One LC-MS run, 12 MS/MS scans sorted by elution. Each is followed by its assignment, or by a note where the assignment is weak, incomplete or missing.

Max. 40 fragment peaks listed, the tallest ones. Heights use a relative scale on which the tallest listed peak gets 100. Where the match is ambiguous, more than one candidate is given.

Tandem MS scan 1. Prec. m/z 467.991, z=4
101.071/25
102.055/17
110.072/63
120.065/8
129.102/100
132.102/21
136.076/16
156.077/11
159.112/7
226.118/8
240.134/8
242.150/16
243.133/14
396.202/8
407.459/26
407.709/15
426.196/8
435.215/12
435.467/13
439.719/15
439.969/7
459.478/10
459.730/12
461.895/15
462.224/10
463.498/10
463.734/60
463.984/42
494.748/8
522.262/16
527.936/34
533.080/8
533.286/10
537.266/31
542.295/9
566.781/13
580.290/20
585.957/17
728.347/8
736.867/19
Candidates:
1. SC[+57.0215]REKAQKLNEQHQL - 0.85
PTMs: carbamidomethylation on C2 | Elemental formula: C76H129N27O26S | Calculated monoisotopic mass: 1867.9323 Da | Matched intensity: 43% | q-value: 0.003 | Source protein: Stromal membrane-associated protein 1 (SMAP1, Q8IYB5) | Neutral mass: 1867.935 Da | Order taken from the database: S1-K8, L9-Q12
Annotated peaks:
101.071/25 = imm. Q
102.055/17 = imm. E
110.072/63 = imm. H
120.065/8 = none
129.102/100 = none
132.102/21 = y1
136.076/16 = none
156.077/11 = none
159.112/7 = none
226.118/8 = none
240.134/8 = none
242.150/16 = y2-H2O
243.133/14 = y2-NH3
396.202/8 = none
407.459/26 = none
407.709/15 = none
426.196/8 = none
435.215/12 = none
435.467/13 = none
439.719/15 = none
439.969/7 = none
459.478/10 = none
459.730/12 = none
461.895/15 = none
462.224/10 = none
463.498/10 = none
463.734/60 = prec-NH3^4
463.984/42 = prec-NH3^4+i
494.748/8 = b8^2
522.262/16 = none
527.936/34 = none
533.080/8 = none
533.286/10 = none
537.266/31 = b13^3
542.295/9 = b9-H2O^2
566.781/13 = none
580.290/20 = none
585.957/17 = none
728.347/8 = b12-NH3^2
736.867/19 = b12^2

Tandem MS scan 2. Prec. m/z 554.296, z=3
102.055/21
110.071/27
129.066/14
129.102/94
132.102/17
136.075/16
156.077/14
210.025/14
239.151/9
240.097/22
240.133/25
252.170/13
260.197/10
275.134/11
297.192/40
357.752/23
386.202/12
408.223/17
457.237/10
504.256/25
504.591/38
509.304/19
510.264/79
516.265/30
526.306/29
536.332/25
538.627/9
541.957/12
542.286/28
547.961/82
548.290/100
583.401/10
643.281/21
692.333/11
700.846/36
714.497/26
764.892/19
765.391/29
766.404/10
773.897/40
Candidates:
1. QNREDSSEGIRKKL as its M+1 isotope - 0.90
PTMs: none | Elemental formula: C67H118N24O25 | Calculated monoisotopic mass: 1658.8700 Da | Matched intensity: 38% | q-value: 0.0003 | Source protein: Citron Rho-interacting kinase (CIT, O14578) | Neutral mass: 1659.866 Da (M+1 peak) | Order taken from the database: Q1-D5, S6-E8, G9-K12
Annotated peaks:
102.055/21 = imm. E
110.071/27 = none
129.066/14 = none
129.102/94 = none
132.102/17 = y1
136.075/16 = none
156.077/14 = none
210.025/14 = none
239.151/9 = none
240.097/22 = none
240.133/25 = none
252.170/13 = none
260.197/10 = y2
275.134/11 = none
297.192/40 = none
357.752/23 = y6^2
386.202/12 = none
408.223/17 = none
457.237/10 = none
504.256/25 = none
504.591/38 = none
509.304/19 = y9^2
510.264/79 = none
516.265/30 = none
526.306/29 = none
536.332/25 = none
538.627/9 = none
541.957/12 = none
542.286/28 = none
547.961/82 = prec-H2O^3
548.290/100 = prec-NH3^3
583.401/10 = none
643.281/21 = b5
692.333/11 = b12-NH3^2
700.846/36 = b12^2
714.497/26 = y6
764.892/19 = b13^2
765.391/29 = b13^2+i
766.404/10 = none
773.897/40 = none

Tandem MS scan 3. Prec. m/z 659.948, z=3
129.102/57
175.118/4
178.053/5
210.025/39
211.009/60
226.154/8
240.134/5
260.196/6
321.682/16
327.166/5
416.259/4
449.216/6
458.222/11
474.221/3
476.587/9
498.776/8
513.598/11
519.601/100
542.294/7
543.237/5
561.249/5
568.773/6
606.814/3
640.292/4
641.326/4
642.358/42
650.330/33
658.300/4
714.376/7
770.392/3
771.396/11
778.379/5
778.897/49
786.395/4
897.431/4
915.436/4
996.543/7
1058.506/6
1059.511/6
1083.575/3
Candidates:
1. DMRKC[+57.0215]SDKEFRC[+57.0215]SDGS - 0.35
Neutral mass: 1976.822 Da
Annotated peaks:
129.102/57 = none
175.118/4 = none
178.053/5 = none
210.025/39 = none
211.009/60 = none
226.154/8 = none
240.134/5 = none
260.196/6 = none
321.682/16 = none
327.166/5 = none
416.259/4 = none
449.216/6 = none
458.222/11 = none
474.221/3 = none
476.587/9 = none
498.776/8 = none
513.598/11 = none
519.601/100 = none
542.294/7 = none
543.237/5 = y9^2
561.249/5 = none
568.773/6 = none
606.814/3 = none
640.292/4 = b10-H2O^2
641.326/4 = none
642.358/42 = none
650.330/33 = none
658.300/4 = none
714.376/7 = none
770.392/3 = none
771.396/11 = none
778.379/5 = none
778.897/49 = none
786.395/4 = none
897.431/4 = none
915.436/4 = none
996.543/7 = none
1058.506/6 = none
1059.511/6 = none
1083.575/3 = none

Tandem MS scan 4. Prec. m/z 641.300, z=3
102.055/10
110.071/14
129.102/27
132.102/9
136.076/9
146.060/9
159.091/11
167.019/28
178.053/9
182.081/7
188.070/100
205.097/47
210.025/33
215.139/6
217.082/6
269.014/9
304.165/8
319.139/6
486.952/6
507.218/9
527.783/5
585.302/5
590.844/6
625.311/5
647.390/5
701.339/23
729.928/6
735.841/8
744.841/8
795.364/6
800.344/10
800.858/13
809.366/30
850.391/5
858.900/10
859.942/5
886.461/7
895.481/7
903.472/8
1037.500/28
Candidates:
1. IKRC[+57.0215]QEAQNGSESEVW as its M+1 isotope - 0.90
PTMs: carbamidomethylation on C4 | Elemental formula: C79H125N25O29S | Calculated monoisotopic mass: 1919.8796 Da | Matched intensity: 28% | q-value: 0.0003 | Source protein: Protein SGT1 homolog (SUGT1, Q9Y2Z0) | Neutral mass: 1920.878 Da (M+1 peak) | Order taken from the database: I1-A7, Q8-S13
Annotated peaks:
102.055/10 = imm. E
110.071/14 = none
129.102/27 = none
132.102/9 = none
136.076/9 = none
146.060/9 = none
159.091/11 = imm. W
167.019/28 = none
178.053/9 = none
182.081/7 = none
188.070/100 = none
205.097/47 = y1
210.025/33 = none
215.139/6 = none
217.082/6 = none
269.014/9 = none
304.165/8 = y2
319.139/6 = none
486.952/6 = none
507.218/9 = none
527.783/5 = none
585.302/5 = none
590.844/6 = none
625.311/5 = none
647.390/5 = none
701.339/23 = none
729.928/6 = none
735.841/8 = b13-H2O^2
744.841/8 = b13^2
795.364/6 = none
800.344/10 = none
800.858/13 = b14-NH3^2
809.366/30 = b14^2
850.391/5 = b15-NH3^2
858.900/10 = b15^2
859.942/5 = none
886.461/7 = b7
895.481/7 = none
903.472/8 = none
1037.500/28 = none

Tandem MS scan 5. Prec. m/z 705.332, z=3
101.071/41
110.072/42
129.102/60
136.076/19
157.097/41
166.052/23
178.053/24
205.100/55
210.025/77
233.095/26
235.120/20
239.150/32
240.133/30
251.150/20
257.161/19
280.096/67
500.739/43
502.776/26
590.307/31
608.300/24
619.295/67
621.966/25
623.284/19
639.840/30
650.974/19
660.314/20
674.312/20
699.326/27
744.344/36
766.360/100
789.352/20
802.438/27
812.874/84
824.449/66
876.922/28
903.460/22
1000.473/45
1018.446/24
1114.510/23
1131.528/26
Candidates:
1. TMQKHLEMNPHFGSHRY as its M+1 isotope - 0.99
PTMs: none | Elemental formula: C92H137N29O25S2 | Calculated monoisotopic mass: 2111.9782 Da | Matched intensity: 52% | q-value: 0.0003 | Source protein: ATP-dependent RNA helicase A (DHX9, Q08211) | Neutral mass: 2112.974 Da (M+1 peak) | Order taken from the database: T1-M2, L6-E7, P10-H11, G13-Y17
Annotated peaks:
101.071/41 = imm. Q
110.072/42 = imm. H
129.102/60 = none
136.076/19 = imm. Y
157.097/41 = none
166.052/23 = none
178.053/24 = none
205.100/55 = a2
210.025/77 = none
233.095/26 = b2
235.120/20 = int(PH)
239.150/32 = none
240.133/30 = none
251.150/20 = int(HL)
257.161/19 = int(QK)
280.096/67 = none
500.739/43 = y8^2
502.776/26 = none
590.307/31 = none
608.300/24 = b5-H2O
619.295/67 = y5
621.966/25 = none
623.284/19 = y10^2
639.840/30 = none
650.974/19 = none
660.314/20 = none
674.312/20 = b11^2
699.326/27 = prec-NH3^3
744.344/36 = y12^2
766.360/100 = y6
789.352/20 = none
802.438/27 = none
812.874/84 = y13^2
824.449/66 = none
876.922/28 = y14^2
903.460/22 = none
1000.473/45 = y8
1018.446/24 = none
1114.510/23 = y9
1131.528/26 = none

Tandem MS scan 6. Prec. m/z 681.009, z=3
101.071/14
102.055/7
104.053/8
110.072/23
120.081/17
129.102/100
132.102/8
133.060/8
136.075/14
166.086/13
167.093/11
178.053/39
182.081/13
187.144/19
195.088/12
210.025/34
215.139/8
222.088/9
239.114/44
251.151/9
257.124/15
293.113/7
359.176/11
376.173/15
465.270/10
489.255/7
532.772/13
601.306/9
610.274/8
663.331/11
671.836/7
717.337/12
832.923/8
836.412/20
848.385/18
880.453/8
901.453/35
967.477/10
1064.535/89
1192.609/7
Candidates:
1. THHINNMKPSFTRENTL as its M+1 isotope - 0.99
PTMs: none | Elemental formula: C87H138N28O27S | Calculated monoisotopic mass: 2039.0007 Da | Matched intensity: 49% | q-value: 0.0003 | Source protein: NADH-ubiquinone oxidoreductase chain 4 (MT-ND4, P03905) | Neutral mass: 2040.005 Da (M+1 peak) | Order taken from the database: T1-H2, F11-T16
Annotated peaks:
101.071/14 = none
102.055/7 = imm. E
104.053/8 = imm. M
110.072/23 = imm. H
120.081/17 = imm. F
129.102/100 = none
132.102/8 = y1
133.060/8 = none
136.075/14 = none
166.086/13 = none
167.093/11 = none
178.053/39 = none
182.081/13 = none
187.144/19 = none
195.088/12 = none
210.025/34 = none
215.139/8 = y2-H2O
222.088/9 = none
239.114/44 = b2
251.151/9 = int(HI)
257.124/15 = none
293.113/7 = none
359.176/11 = b6^2
376.173/15 = b3
465.270/10 = none
489.255/7 = b4
532.772/13 = y9^2
601.306/9 = y15^3
610.274/8 = none
663.331/11 = none
671.836/7 = none
717.337/12 = b6
832.923/8 = y14^2
836.412/20 = none
848.385/18 = b7
880.453/8 = y7
901.453/35 = y15^2
967.477/10 = y8
1064.535/89 = y9
1192.609/7 = none

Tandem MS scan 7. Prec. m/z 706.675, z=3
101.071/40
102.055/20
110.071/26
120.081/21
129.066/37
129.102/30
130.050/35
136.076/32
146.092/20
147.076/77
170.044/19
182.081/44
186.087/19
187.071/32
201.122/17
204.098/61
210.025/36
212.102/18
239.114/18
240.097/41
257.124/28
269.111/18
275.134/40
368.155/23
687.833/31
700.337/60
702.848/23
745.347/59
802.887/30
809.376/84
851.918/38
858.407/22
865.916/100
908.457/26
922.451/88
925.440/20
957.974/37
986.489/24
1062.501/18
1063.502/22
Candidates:
1. QQQQAELEVHQRDGLSSY as its M+2 isotope - 0.90
PTMs: none | Elemental formula: C88H138N28O33 | Calculated monoisotopic mass: 2114.9981 Da | Matched intensity: 34% | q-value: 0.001 | Source protein: Aryl hydrocarbon receptor nuclear translocator 2 (ARNT2, Q9HBZ2) | Neutral mass: 2117.003 Da (M+2 peak) | Order taken from the database: Q3-V9, Q11-S16
Annotated peaks:
101.071/40 = a1
102.055/20 = imm. E
110.071/26 = imm. H
120.081/21 = none
129.066/37 = none
129.102/30 = none
130.050/35 = none
136.076/32 = imm. Y
146.092/20 = none
147.076/77 = none
170.044/19 = none
182.081/44 = y1
186.087/19 = none
187.071/32 = none
201.122/17 = none
204.098/61 = none
210.025/36 = none
212.102/18 = none
239.114/18 = b2-H2O
240.097/41 = b2-NH3
257.124/28 = b2
269.111/18 = y2
275.134/40 = none
368.155/23 = b3-NH3
687.833/31 = none
700.337/60 = prec-NH3^3
702.848/23 = none
745.347/59 = none
802.887/30 = none
809.376/84 = b7-NH3
851.918/38 = none
858.407/22 = none
865.916/100 = none
908.457/26 = none
922.451/88 = none
925.440/20 = y8
957.974/37 = none
986.489/24 = none
1062.501/18 = y9
1063.502/22 = y9+i

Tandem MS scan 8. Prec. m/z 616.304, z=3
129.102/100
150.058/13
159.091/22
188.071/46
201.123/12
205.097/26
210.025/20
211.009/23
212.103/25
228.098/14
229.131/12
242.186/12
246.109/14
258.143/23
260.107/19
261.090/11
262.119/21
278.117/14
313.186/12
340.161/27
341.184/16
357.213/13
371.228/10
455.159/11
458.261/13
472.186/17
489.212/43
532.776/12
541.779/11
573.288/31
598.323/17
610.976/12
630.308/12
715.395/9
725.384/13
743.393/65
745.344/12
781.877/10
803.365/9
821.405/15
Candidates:
1. LKDPDRTKEALDSDGW as its M+1 isotope - 0.90
PTMs: none | Elemental formula: C79H124N22O29 | Calculated monoisotopic mass: 1844.8905 Da | Matched intensity: 16% | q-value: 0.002 | Source protein: Long-chain-fatty-acid--CoA ligase 6 (ACSL6, Q9UKU0) | Neutral mass: 1845.890 Da (M+1 peak) | Order taken from the database: L1-K2, P4-D14
Annotated peaks:
129.102/100 = none
150.058/13 = none
159.091/22 = imm. W
188.071/46 = none
201.123/12 = none
205.097/26 = y1
210.025/20 = none
211.009/23 = none
212.103/25 = none
228.098/14 = none
229.131/12 = none
242.186/12 = b2
246.109/14 = none
258.143/23 = none
260.107/19 = none
261.090/11 = none
262.119/21 = y2
278.117/14 = none
313.186/12 = none
340.161/27 = none
341.184/16 = none
357.213/13 = b3
371.228/10 = none
455.159/11 = none
458.261/13 = none
472.186/17 = none
489.212/43 = none
532.776/12 = none
541.779/11 = none
573.288/31 = none
598.323/17 = none
610.976/12 = none
630.308/12 = y11-H2O^2
715.395/9 = none
725.384/13 = none
743.393/65 = none
745.344/12 = y13^2
781.877/10 = none
803.365/9 = none
821.405/15 = b15^2

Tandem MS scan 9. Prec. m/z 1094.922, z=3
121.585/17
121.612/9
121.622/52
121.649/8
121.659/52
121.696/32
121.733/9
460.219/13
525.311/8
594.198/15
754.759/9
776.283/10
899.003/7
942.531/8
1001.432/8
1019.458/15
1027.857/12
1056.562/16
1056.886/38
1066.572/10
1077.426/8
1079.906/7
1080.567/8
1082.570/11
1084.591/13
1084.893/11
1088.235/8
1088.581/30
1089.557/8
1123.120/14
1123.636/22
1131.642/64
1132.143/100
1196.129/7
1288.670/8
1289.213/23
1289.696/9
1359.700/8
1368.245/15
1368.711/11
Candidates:
1. ISTSSAGTGGAEPPALSPAPASPARPVSPAPGRRL as its M+2 isotope - 0.60
Neutral mass: 3281.744 Da (M+2 peak)
Annotated peaks:
121.585/17 = none
121.612/9 = none
121.622/52 = none
121.649/8 = none
121.659/52 = none
121.696/32 = none
121.733/9 = none
460.219/13 = none
525.311/8 = y10^2
594.198/15 = none
754.759/9 = none
776.283/10 = none
899.003/7 = y18^2
942.531/8 = y19^2
1001.432/8 = b12-H2O
1019.458/15 = b12
1027.857/12 = none
1056.562/16 = none
1056.886/38 = none
1066.572/10 = none
1077.426/8 = none
1079.906/7 = none
1080.567/8 = none
1082.570/11 = none
1084.591/13 = none
1084.893/11 = none
1088.235/8 = prec-H2O^3
1088.581/30 = prec-NH3^3
1089.557/8 = none
1123.120/14 = y23-NH3^2
1123.636/22 = none
1131.642/64 = y23^2
1132.143/100 = y23^2+i
1196.129/7 = none
1288.670/8 = none
1289.213/23 = none
1289.696/9 = none
1359.700/8 = none
1368.245/15 = none
1368.711/11 = none

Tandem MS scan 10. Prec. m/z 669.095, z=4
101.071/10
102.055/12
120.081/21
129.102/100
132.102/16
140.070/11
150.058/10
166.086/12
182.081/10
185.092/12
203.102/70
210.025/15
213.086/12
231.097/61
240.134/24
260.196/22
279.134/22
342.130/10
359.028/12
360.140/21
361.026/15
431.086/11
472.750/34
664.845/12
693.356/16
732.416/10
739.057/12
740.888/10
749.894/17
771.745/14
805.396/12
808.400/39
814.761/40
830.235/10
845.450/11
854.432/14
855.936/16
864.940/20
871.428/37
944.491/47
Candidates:
1. TEEVDSRKIDQEGKIPDETLEKL as its M+1 isotope - 0.90
PTMs: none | Elemental formula: C113H190N30O44 | Calculated monoisotopic mass: 2671.3552 Da | Matched intensity: 52% | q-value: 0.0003 | Source protein: Complex I assembly factor ACAD9, mitochondrial (ACAD9, Q9H845) | Neutral mass: 2672.351 Da (M+1 peak) | Order taken from the database: T1-E2, V4-K14, P16-D17, E18-E21
Annotated peaks:
101.071/10 = imm. Q
102.055/12 = imm. E
120.081/21 = none
129.102/100 = none
132.102/16 = y1
140.070/11 = none
150.058/10 = none
166.086/12 = none
182.081/10 = none
185.092/12 = none
203.102/70 = a2
210.025/15 = none
213.086/12 = b2-H2O
231.097/61 = b2
240.134/24 = none
260.196/22 = y2
279.134/22 = none
342.130/10 = b3-H2O
359.028/12 = none
360.140/21 = b3
361.026/15 = none
431.086/11 = none
472.750/34 = y8^2
664.845/12 = none
693.356/16 = none
732.416/10 = y6
739.057/12 = none
740.888/10 = none
749.894/17 = none
771.745/14 = y20^3
805.396/12 = none
808.400/39 = b14^2
814.761/40 = y21^3
830.235/10 = none
845.450/11 = none
854.432/14 = none
855.936/16 = b15-H2O^2
864.940/20 = b15^2
871.428/37 = none
944.491/47 = y8

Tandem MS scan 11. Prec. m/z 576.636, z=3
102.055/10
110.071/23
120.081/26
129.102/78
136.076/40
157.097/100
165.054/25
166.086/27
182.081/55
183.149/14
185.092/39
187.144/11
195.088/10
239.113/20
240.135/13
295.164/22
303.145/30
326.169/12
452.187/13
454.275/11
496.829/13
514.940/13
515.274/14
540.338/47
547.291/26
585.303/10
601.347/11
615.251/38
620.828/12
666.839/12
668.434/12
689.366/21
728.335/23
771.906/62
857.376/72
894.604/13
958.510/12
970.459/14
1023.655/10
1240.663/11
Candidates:
1. SPPLDKMGNSVKGIHF as its M+1 isotope - 0.90
PTMs: none | Elemental formula: C77H123N21O22S | Calculated monoisotopic mass: 1725.8872 Da | Matched intensity: 41% | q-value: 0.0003 | Source protein: Glutaminase kidney isoform, mitochondrial (GLS, O94925) | Neutral mass: 1726.886 Da (M+1 peak) | Order taken from the database: P3-L4, D5-M7, G8-V11, K12-I14
Annotated peaks:
102.055/10 = none
110.071/23 = imm. H
120.081/26 = imm. F
129.102/78 = none
136.076/40 = none
157.097/100 = a2
165.054/25 = none
166.086/27 = y1
182.081/55 = none
183.149/14 = none
185.092/39 = b2
187.144/11 = none
195.088/10 = none
239.113/20 = none
240.135/13 = none
295.164/22 = none
303.145/30 = y2
326.169/12 = int(PLD)
452.187/13 = none
454.275/11 = none
496.829/13 = none
514.940/13 = y14^3
515.274/14 = y14^3+i
540.338/47 = none
547.291/26 = y15^3
585.303/10 = int(PLDKM)
601.347/11 = y5
615.251/38 = none
620.828/12 = none
666.839/12 = y12^2
668.434/12 = none
689.366/21 = none
728.335/23 = none
771.906/62 = y14^2
857.376/72 = none
894.604/13 = none
958.510/12 = y9
970.459/14 = none
1023.655/10 = none
1240.663/11 = none

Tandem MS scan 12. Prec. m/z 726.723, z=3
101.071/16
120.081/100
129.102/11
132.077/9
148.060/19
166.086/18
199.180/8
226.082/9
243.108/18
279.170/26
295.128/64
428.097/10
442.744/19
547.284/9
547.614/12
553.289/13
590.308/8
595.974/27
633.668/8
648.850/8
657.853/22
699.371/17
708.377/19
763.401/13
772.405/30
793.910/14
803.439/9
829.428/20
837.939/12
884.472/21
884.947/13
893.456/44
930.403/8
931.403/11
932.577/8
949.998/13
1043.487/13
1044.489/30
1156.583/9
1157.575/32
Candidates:
1. EGRLKQTEITSATQNQLLF as its M+1 isotope - 0.90
PTMs: none | Elemental formula: C94H157N27O32 | Calculated monoisotopic mass: 2176.1488 Da | Matched intensity: 49% | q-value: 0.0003 | Source protein: Kinesin-like protein KIF21A (KIF21A, Q7Z4S6) | Neutral mass: 2177.147 Da (M+1 peak) | Order taken from the database: E1-A12
Annotated peaks:
101.071/16 = imm. Q
120.081/100 = imm. F
129.102/11 = none
132.077/9 = none
148.060/19 = none
166.086/18 = y1
199.180/8 = none
226.082/9 = none
243.108/18 = int(QN)
279.170/26 = y2
295.128/64 = none
428.097/10 = none
442.744/19 = none
547.284/9 = none
547.614/12 = none
553.289/13 = none
590.308/8 = none
595.974/27 = none
633.668/8 = none
648.850/8 = b12-H2O^2
657.853/22 = b12^2
699.371/17 = b13-H2O^2
708.377/19 = b13^2
763.401/13 = b14-H2O^2
772.405/30 = b14^2
793.910/14 = none
803.439/9 = none
829.428/20 = b15^2
837.939/12 = none
884.472/21 = none
884.947/13 = b16-NH3^2
893.456/44 = b16^2
930.403/8 = none
931.403/11 = none
932.577/8 = none
949.998/13 = b17^2
1043.487/13 = none
1044.489/30 = none
1156.583/9 = none
1157.575/32 = none

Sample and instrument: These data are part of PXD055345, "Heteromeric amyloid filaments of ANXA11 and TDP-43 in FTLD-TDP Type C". The sample under study is from Homo sapiens. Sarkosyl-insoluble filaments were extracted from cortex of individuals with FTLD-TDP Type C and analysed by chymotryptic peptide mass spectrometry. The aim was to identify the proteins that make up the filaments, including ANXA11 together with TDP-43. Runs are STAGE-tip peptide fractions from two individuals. Digested with chymotrypsin. Spectra were acquired by HCD fragmentation; the instrument was Q Exactive Plus.